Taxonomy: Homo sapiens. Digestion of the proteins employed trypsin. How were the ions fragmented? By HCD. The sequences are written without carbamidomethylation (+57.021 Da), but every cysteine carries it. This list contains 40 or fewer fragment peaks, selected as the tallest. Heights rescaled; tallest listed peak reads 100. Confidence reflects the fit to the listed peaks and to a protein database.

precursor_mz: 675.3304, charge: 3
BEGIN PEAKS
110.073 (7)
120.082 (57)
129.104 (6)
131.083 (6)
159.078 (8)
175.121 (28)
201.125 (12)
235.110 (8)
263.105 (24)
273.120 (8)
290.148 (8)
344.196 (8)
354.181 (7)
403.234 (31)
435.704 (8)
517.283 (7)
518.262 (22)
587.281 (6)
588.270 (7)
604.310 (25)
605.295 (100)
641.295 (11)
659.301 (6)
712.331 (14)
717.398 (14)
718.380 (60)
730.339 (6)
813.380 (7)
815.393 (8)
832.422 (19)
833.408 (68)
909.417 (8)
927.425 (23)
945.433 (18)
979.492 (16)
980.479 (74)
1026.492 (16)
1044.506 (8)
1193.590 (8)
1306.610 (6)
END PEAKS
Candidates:
1) GTGGVDTAATGGVFDISN[+0.9840]LDR	firm
Modified residues: deamidation on N18
Theoretical neutral mass: 2022.9494 Da
Precursor error: +9.8 ppm
Backbone bonds with an ion: 15 of 20
Protein's organism: Homo sapiens
Measured neutral mass: 2022.969 Da
Matched peaks:
* 175.121 = y1
* 290.148 = y2
* 403.234 = y3
* 518.262 = y4
* 605.295 = y5
* 718.380 = y6
* 833.408 = y7
* 980.479 = y8
* 1193.590 = y11
* 159.078 = b2
* 273.120 = b4
* 588.270 = b7
* 659.301 = b8
* 730.339 = b9
* 945.433 = b12
* 1044.506 = b13
* 1306.610 = b15
* 587.281 = y5-H2O
* 815.393 = y7-H2O
* 354.181 = b5-H2O
* 641.295 = b8-H2O
* 712.331 = b9-H2O
* 813.380 = b10-H2O
* 927.425 = b12-H2O
* 1026.492 = b13-H2O
* 131.083 = a2
* 201.125 = internal IS
* 235.110 = internal FD-CO
* 263.105 = internal FD
* 120.082 = imm. F